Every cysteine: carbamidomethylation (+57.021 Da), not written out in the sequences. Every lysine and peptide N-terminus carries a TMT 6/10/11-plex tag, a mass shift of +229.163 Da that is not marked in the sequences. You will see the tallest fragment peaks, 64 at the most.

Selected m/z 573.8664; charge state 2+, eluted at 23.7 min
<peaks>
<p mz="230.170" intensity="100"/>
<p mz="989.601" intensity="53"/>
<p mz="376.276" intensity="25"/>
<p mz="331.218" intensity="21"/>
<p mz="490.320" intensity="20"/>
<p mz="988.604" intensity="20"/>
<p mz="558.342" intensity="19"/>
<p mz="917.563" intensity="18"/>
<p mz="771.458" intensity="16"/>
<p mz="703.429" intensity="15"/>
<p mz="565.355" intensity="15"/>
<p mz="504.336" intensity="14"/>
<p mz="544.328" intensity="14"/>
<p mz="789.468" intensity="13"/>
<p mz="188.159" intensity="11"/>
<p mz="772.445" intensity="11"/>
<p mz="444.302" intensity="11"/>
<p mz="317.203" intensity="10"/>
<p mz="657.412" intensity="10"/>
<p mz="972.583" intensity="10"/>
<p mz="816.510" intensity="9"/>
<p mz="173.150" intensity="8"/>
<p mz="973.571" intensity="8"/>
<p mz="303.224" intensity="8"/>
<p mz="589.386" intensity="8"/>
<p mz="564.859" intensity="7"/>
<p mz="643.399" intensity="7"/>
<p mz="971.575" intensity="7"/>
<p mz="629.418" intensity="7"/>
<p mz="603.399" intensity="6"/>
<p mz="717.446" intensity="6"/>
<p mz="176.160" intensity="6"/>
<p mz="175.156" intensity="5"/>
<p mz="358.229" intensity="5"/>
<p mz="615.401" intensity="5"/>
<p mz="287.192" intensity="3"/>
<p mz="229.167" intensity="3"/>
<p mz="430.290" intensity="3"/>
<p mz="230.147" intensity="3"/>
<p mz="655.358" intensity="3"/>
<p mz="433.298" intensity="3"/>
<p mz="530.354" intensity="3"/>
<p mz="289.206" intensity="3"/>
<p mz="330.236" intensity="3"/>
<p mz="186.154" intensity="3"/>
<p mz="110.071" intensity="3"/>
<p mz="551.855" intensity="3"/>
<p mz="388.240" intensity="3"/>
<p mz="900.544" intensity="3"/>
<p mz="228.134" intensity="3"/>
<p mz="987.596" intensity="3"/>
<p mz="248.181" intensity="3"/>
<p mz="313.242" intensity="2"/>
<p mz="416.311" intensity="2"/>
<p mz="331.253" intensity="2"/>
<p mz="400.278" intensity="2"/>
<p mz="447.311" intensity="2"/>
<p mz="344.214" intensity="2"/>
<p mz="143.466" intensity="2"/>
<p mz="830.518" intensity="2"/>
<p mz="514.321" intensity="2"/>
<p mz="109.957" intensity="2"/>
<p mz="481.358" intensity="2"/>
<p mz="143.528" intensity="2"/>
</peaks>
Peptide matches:
#1 TVNLGGK 80%
#2 TGVAVNK 20%
More than one sequence is compatible with the scan.
Fragment ions (best match): 228.134 -> LGG internal | 230.170 -> intact tag | 303.224 -> a_1 | 331.218 -> b_1 | 376.276 -> y_1 | 430.290 -> b_2 | 433.298 -> y_2 | 490.320 -> y_3 | 544.328 -> b_3 | 564.859 -> prec-18^2 | 565.355 -> prec-17^2 | 603.399 -> y_4 | 629.418 -> a_4 | 657.412 -> b_4 | 717.446 -> y_5 | 771.458 -> b_6 | 816.510 -> y_6

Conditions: The sample under study is from Homo sapiens. Recorded for this sample: run type: fraction series; material: synovial tissue; mixed groups: rheumatoid arthritis pools and osteoarthritis pools; extract: high pH reversed-phase peptide fraction. Protease: trypsin. The mass spectrometer used was Q Exactive, with HCD as the fragmentation method.